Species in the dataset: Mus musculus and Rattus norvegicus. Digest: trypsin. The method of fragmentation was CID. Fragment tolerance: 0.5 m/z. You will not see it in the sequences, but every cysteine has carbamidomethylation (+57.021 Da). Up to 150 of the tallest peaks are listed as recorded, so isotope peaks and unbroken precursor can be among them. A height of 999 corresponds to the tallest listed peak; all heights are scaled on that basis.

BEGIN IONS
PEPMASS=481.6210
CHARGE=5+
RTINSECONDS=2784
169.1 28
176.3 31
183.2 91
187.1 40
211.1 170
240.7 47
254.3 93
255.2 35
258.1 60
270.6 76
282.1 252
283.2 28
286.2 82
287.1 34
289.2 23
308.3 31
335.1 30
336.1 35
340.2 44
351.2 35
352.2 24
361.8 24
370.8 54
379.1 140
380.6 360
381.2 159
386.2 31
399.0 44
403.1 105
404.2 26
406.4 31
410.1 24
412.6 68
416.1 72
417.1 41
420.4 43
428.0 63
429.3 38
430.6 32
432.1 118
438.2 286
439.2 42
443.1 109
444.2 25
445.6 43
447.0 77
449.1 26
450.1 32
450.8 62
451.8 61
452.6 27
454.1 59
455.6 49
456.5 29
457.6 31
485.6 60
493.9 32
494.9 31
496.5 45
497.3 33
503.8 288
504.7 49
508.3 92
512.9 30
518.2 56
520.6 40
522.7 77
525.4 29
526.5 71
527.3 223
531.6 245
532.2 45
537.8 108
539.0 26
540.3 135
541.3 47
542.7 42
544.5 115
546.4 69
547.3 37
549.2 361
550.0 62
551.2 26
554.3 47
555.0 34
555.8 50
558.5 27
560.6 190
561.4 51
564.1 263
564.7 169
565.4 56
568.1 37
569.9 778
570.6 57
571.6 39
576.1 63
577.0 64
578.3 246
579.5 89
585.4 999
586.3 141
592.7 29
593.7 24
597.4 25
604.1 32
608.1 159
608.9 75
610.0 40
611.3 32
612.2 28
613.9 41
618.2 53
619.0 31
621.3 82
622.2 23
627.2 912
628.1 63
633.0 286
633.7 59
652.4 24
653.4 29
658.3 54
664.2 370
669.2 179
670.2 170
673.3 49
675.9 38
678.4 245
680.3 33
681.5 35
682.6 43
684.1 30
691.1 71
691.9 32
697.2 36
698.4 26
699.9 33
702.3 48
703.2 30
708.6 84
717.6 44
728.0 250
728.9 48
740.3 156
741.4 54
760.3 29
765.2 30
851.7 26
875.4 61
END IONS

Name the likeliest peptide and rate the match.
1) PLAPEGDNRVWYMDGYHNNR (0.99)

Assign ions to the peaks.
289.2 [y2], 403.1 [y3], 540.3 [y4], 760.3 [y6], 380.6 [y6²⁺], 875.4 [y7], 438.2 [y7²⁺], 503.8 [y8²⁺], 585.4 [y9²⁺], 678.4 [y10²⁺], 728.0 [y11²⁺], 537.8 [y12³⁺], 708.6 [y17³⁺], 211.1 [b2], 282.1 [b3], 379.1 [b4], 508.3 [b5], 565.4 [b6], 680.3 [b7], 183.2 [a2], 404.2 [y3 iso1], 541.3 [y4 iso1]

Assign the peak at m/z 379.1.
Peak at m/z 379.1, assigned b4: the first 4 residues (PLAP), charge 1+.